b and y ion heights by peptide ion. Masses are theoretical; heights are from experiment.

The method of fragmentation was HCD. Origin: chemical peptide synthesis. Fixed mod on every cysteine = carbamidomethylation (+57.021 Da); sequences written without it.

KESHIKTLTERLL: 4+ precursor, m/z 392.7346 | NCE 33
132.102	34 (y1)
241.622	4 (b4^2)
245.186	7 (y2)
258.145	4 (b2)
313.187	2 (b8^3)
316.192	6 (y5^2)
345.177	3 (b3)
362.211	6 (b6^2)
401.287	52 (y3)
408.587	2 (y10^3)
412.735	9 (b7^2)
437.598	2 (y11^3)
441.917	9 (b11^3)
469.277	5 (b8^2)
480.612	1 (y12^3)
482.236	11 (b4)
487.306	4 (y8^2)
519.801	1 (b9^2)
530.330	100 (y4)
543.848	1 (y9^2)
584.322	2 (b10^2)
595.320	10 (b5)
631.377	65 (y5)
723.415	1 (b6)
744.461	5 (y6)
845.509	6 (y7)
973.604	1 (y8)

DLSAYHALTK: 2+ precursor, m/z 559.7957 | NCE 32
147.113	74 (y1)
229.118	77 (b2)
248.160	15 (y2)
316.150	11 (b3)
432.282	15 (y4)
445.740	50 (y8^2)
502.282	13 (y9^2)
569.341	20 (y5)
732.404	39 (y6)
758.347	14 (b7)
803.441	18 (y7)
890.473	100 (y8)

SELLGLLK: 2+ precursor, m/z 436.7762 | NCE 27
147.113	9 (y1)
217.082	83 (b2)
260.197	15 (y2)
272.197	1 (y5^2)
328.739	2 (y6^2)
330.166	18 (b3)
373.281	4 (y3)
393.260	1 (y7^2)
430.302	41 (y4)
443.250	1 (b4)
500.271	1 (b5)
543.386	48 (y5)
613.356	1 (b6)
656.471	100 (y6)
726.440	1 (b7)
785.513	5 (y7)

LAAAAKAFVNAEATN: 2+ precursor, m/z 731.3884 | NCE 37
133.061	100 (y1)
185.128	85 (b2)
234.108	72 (y2)
256.166	54 (b3)
305.146	9 (y3)
327.203	31 (b4)
398.240	25 (b5)
479.279	13 (b10^2)
514.798	10 (b11^2)
526.335	10 (b6)
597.372	28 (b7)
744.440	22 (b8)
843.509	19 (b9)
957.552	12 (b10)
1028.589	9 (b11)
1228.668	3 (b13)